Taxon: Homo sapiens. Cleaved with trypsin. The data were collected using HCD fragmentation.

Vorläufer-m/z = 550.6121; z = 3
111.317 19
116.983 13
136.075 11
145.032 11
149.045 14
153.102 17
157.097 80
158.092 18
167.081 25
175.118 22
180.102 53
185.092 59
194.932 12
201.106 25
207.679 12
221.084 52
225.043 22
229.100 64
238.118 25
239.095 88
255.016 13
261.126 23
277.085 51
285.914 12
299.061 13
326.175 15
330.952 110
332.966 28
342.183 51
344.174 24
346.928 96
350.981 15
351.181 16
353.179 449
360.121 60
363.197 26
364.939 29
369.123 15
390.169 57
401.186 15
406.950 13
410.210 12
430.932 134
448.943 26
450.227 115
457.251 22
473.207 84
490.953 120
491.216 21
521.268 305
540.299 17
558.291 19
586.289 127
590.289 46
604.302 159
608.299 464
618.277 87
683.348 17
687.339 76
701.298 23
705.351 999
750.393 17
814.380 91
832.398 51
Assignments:
175.118  y1 +R
363.197  y3 +TS
450.227  y4 +S
521.268  y5 +A
608.299  y6 +S
705.351  y7 +P
353.179  y7++
261.126  b2 +LM[Oxidation]
390.169  b3 +E
491.216  b4 +T
604.302  b5 +I
832.398  b7 +PM
158.092  y1-NH3
590.289  y6-H2O
687.339  y7-H2O
344.174  y7-H2O++
473.207  b4-H2O
540.299  b5-CH4SO
586.289  b5-H2O
683.348  b6-H2O
814.380  b7-H2O
157.097  internal PS-CO
167.081  internal PS-H2O
185.092  internal PS
201.106  internal PM-CO
229.100  internal PM
277.085  internal M[Oxidation]E
342.183  internal IPM
Candidate: LM[Oxidation]ETIPMIPSASTSR, 0.99
PTMs: oxidation on M2
Chemical formula: C69H120N18O24S2
Monoisotopic mass: 1648.8164 Da
Precursor error: -1.2 ppm
Backbone bonds with an ion: 11 of 14
From protein: Protein shisa-2 homolog (SHISA2, Q6UWI4)
Protein positions: 160-174
Organism: Homo sapiens
Precursor neutral mass: 1648.814 Da
Order taken from the database: L1-M2, P6-M7, T13-S14